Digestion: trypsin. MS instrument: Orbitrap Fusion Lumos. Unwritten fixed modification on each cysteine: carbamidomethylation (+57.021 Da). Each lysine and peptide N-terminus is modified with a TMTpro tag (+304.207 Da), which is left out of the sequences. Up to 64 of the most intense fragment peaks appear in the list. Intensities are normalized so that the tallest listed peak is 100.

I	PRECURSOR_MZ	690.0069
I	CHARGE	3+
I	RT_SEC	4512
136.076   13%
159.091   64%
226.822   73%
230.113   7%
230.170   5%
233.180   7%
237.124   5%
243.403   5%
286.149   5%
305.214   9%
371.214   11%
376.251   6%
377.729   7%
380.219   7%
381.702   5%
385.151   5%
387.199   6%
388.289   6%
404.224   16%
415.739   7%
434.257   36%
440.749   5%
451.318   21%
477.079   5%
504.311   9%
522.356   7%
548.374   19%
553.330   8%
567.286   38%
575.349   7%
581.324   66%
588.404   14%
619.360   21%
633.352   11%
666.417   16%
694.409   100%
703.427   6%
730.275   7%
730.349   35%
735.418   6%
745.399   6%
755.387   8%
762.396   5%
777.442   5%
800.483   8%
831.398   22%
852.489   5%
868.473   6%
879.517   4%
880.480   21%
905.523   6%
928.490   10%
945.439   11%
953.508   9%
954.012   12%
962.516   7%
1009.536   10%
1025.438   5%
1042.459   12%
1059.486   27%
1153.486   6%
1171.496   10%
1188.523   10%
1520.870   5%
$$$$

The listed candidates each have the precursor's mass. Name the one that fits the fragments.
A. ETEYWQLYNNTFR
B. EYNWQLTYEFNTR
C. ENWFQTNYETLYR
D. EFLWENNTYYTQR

D

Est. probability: 99%
Identified fragments:
| m/z | ion |
|---|---|
| 136.08 | immonium Y |
| 159.09 | immonium W |
| 230.11 | int TQ |
| 286.15 | y2-NH3 |
| 305.21 | cleaved tag |
| 387.20 | y3-NH3 |
| 404.22 | y3 |
| 434.26 | b1 |
| 553.33 | a2 |
| 567.29 | y4 |
| 581.32 | b2 |
| 666.42 | a3 |
| 694.41 | b3 |
| 730.35 | y5 |
| 831.40 | y6 |
| 852.49 | a4 |
| 880.48 | b4 |
| 945.44 | y7 |
| 1009.54 | b5 |
| 1042.46 | y8-NH3 |
| 1059.49 | y8 |
| 1171.50 | y9-NH3 |
| 1188.52 | y9 |